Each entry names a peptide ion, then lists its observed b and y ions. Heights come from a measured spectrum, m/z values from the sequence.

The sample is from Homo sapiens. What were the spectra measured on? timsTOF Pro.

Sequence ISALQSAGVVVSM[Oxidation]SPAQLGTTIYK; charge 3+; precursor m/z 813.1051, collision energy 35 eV
Mz:1178.642; y:100; annotation:y11
Mz:513.303; y:98; annotation:b5
Mz:546.308; y:88; annotation:y10(2+)
Mz:926.531; y:88; annotation:b10
Mz:795.461; y:87; annotation:y7
Mz:1027.035; y:84; annotation:y20(2+)
Mz:663.342; y:81; annotation:y12(2+)
Mz:589.824; y:77; annotation:y11(2+)
Mz:855.461; y:77; annotation:y16(2+)
Mz:625.356; y:73; annotation:y5
Mz:682.377; y:71; annotation:y6
Mz:423.260; y:70; annotation:y3
Mz:827.462; y:62; annotation:b9
Mz:310.176; y:59; annotation:y2
Mz:756.392; y:58; annotation:y14(2+)
Mz:524.308; y:56; annotation:y4
Mz:1325.677; y:55; annotation:y12
Mz:706.858; y:53; annotation:y13(2+)
Mz:671.372; y:48; annotation:b7
Mz:728.394; y:48; annotation:b8
Mz:1091.609; y:44; annotation:y10
Mz:994.557; y:43; annotation:y9
Mz:805.927; y:42; annotation:y15(2+)
Mz:272.160; y:30; annotation:b3
Mz:923.520; y:27; annotation:y8
Mz:1412.709; y:27; annotation:y13
Mz:1511.777; y:25; annotation:y14
Mz:1025.599; y:8; annotation:b11

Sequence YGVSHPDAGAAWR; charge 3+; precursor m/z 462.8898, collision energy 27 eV
Mz:843.411; y:100; annotation:y8
Mz:490.738; y:66; annotation:y9(2+)
Mz:583.789; y:54; annotation:y11(2+)
Mz:631.331; y:52; annotation:y6
Mz:361.198; y:47; annotation:y2
Mz:612.299; y:40; annotation:y12(2+)
Mz:422.209; y:37; annotation:y8(2+)
Mz:503.272; y:34; annotation:y4
Mz:544.251; y:34; annotation:b5
Mz:1067.502; y:34; annotation:y10
Mz:534.255; y:34; annotation:y10(2+)
Mz:746.358; y:33; annotation:y7
Mz:432.235; y:32; annotation:y3
Mz:1166.570; y:32; annotation:y11
Mz:884.390; y:23; annotation:b9
Mz:560.294; y:21; annotation:y5
Mz:641.304; y:17; annotation:b6

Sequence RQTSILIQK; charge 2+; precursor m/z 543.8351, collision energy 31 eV
Mz:586.331; y:100; annotation:b5
Mz:812.499; y:90; annotation:b7
Mz:614.424; y:72; annotation:y5
Mz:501.340; y:67; annotation:y4
Mz:699.415; y:52; annotation:b6
Mz:388.255; y:50; annotation:y3
Mz:701.456; y:46; annotation:y6
Mz:473.247; y:45; annotation:b4
Mz:275.171; y:15; annotation:y2
Mz:147.113; y:6; annotation:y1

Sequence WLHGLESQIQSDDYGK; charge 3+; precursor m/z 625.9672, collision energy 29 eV
Mz:951.468; y:100; annotation:b8
Mz:437.230; y:99; annotation:b3
Mz:845.408; y:92; annotation:y15(2+)
Mz:788.866; y:85; annotation:y14(2+)
Mz:684.284; y:82; annotation:y6
Mz:736.378; y:75; annotation:b6
Mz:367.198; y:72; annotation:y3
Mz:812.342; y:63; annotation:y7
Mz:597.251; y:58; annotation:y5
Mz:925.426; y:56; annotation:y8
Mz:823.410; y:47; annotation:b7
Mz:1064.552; y:46; annotation:b9
Mz:607.335; y:40; annotation:b5

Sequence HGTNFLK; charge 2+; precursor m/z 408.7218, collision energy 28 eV
Mz:557.247; y:100; annotation:b5
Mz:407.265; y:79; annotation:y3
Mz:521.308; y:60; annotation:y4
Mz:410.178; y:45; annotation:b4
Mz:679.377; y:40; annotation:y6
Mz:670.331; y:27; annotation:b6